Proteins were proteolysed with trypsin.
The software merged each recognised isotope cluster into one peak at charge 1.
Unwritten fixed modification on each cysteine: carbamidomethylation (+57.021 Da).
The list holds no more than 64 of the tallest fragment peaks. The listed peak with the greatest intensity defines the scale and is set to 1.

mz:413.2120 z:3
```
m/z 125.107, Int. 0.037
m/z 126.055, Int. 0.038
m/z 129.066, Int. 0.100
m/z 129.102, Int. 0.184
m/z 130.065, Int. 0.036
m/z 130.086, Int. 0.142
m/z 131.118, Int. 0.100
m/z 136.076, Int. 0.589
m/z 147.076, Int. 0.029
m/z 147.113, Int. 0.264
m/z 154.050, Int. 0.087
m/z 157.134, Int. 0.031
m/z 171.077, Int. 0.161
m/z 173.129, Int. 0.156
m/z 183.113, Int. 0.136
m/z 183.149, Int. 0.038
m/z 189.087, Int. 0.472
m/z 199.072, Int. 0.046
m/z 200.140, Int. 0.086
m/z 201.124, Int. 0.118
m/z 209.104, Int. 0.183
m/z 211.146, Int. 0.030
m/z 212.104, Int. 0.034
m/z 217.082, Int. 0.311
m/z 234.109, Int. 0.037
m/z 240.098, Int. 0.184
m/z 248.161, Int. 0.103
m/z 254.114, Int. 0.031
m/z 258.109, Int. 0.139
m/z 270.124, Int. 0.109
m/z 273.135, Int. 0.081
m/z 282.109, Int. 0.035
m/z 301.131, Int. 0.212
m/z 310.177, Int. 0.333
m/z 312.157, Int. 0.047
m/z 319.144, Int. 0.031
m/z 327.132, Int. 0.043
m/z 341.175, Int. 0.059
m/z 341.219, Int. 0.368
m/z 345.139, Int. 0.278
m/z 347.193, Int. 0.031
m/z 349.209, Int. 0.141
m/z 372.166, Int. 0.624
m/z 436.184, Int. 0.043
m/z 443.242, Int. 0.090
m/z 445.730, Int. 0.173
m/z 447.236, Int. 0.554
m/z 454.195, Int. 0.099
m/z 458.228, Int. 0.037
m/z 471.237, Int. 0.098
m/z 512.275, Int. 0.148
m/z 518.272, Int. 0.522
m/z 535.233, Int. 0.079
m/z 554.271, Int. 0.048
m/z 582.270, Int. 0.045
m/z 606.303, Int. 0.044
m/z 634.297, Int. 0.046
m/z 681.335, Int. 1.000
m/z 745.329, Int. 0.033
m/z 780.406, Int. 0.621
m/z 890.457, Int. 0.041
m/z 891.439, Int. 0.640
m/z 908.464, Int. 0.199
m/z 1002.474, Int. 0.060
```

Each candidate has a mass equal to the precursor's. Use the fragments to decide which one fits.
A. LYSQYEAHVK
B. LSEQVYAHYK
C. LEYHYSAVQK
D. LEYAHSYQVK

Option B. Series b and y, matched ions: 1 for A, 10 for B, 1 for C and 1 for D.

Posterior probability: 99%
Fragment matches:
681.335: y5
891.439: y7-NH3
372.166: internal YAH
780.406: y6
136.076: imm. Y
447.236: y3
518.272: y4
189.087: internal SE-CO
310.177: y2
217.082: internal SE
345.139: internal SEQ
147.113: y1
301.131: internal HY
908.464: y7
129.102: y1-H2O
240.098: internal EQ-H2O
209.104: internal AH
173.129: a2
130.086: y1-NH3
258.109: internal EQ
183.113: b2-H2O
201.124: b2
471.237: internal VYAH
273.135: internal HY-CO
535.233: internal YAHY
341.175: y5²⁺
312.157: b3-H2O
199.072: internal SE-H2O
327.132: internal SEQ-H2O
458.228: b4
147.076: y2-NH3²⁺